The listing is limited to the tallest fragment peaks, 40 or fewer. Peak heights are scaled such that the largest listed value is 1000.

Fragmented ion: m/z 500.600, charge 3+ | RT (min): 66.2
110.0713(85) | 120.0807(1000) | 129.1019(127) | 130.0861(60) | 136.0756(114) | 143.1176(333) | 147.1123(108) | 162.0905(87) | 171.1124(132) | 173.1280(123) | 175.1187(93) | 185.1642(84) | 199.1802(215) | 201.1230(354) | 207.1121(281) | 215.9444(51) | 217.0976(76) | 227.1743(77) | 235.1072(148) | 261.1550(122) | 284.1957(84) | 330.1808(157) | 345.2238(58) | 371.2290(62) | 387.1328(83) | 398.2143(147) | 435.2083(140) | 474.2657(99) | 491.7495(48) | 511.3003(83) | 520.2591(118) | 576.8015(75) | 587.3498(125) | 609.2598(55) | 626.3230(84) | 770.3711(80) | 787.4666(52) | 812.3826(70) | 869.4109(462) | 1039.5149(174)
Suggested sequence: FSLIGIGGEDIHNK, firm, 99%
Mods: none; Formula: C67H106N18O21; Share of listed intensity explained: 83%; Bond coverage: 11 of 13; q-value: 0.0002; Neutral mass: 1498.778 Da; Order not shown by the fragments: F1-S2, G8-E9
Fragment annotation: 147.11: y1 +K | 261.16: y2 +N | 398.21: y3 +H | 511.30: y4 +I | 626.32: y5 +D | 812.38: y7 +GE | 869.41: y8 +G | 435.21: y8^2 | 491.75: y9^2 +I | 1039.51: y10 +G | 520.26: y10^2 | 576.80: y11^2 +I | 235.11: b2 +FS | 129.10: y1-18 | 130.09: y1-17 | 217.10: b2-18 | 330.18: b3-18 | 207.11: a2 | 143.12: int. IG-28 | 171.11: int. IG | 173.13: int. SL-28 | 199.18: int. LI-28 | 201.12: int. SL | 227.17: int. LI | 284.20: int. LIG | 371.23: int. SLIG | 110.07: Imm-H | 120.08: Imm-F

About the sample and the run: The sample was digested using trypsin. The measurements used Q Exactive HF-X as the mass spectrometer and HCD for fragmentation.